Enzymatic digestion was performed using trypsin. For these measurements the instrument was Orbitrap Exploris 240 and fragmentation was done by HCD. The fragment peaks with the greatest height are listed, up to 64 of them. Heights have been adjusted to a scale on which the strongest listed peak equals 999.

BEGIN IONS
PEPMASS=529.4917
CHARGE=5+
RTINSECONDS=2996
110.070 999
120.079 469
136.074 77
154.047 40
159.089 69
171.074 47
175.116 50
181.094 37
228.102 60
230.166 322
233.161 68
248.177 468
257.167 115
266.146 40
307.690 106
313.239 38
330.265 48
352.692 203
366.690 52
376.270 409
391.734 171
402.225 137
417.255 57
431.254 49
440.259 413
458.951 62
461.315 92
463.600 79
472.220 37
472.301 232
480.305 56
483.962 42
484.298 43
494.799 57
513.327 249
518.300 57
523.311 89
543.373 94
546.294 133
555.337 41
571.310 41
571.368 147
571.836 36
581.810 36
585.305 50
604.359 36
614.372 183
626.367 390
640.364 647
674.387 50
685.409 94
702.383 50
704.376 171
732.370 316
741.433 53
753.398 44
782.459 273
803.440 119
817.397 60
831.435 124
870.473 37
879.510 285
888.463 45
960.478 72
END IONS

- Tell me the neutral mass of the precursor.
  Take the m/z, subtract 1.00728, multiply what remains by 5, and you get 2642.422 Da.

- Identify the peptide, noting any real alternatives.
  - FLREWVESM[Oxidation]GGK[TMT6plex]VPPATHK[TMT6plex] - good, 90%

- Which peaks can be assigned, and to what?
  110.070 imm H | 120.079 imm F | 159.089 imm W | 230.166 whole tag | 233.161 a2 | 257.167 y2 2+ | 266.146 internal PPA | 307.690 y3 2+ | 366.690 b5 2+ | 376.270 y1 | 391.734 y5 2+ | 417.255 b3 | 431.254 y6-H2O 2+ | 440.259 y6 2+ | 472.220 internal REW | 472.301 internal GGK[TMT6plex] | 483.962 y10 3+ | 484.298 y10 3+ iso1 | 513.327 y2 | 518.300 a4 | 546.294 b4 | 571.368 internal GGK[TMT6plex]V | 585.305 internal LREW | 614.372 y3 | 685.409 y4 | 704.376 a5 | 732.370 b5 | 782.459 y5 | 803.440 a6 | 831.435 b6 | 879.510 y6 | 960.478 b7

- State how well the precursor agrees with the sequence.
  Theoretical m/z 529.4954; mass error -7.1 ppm.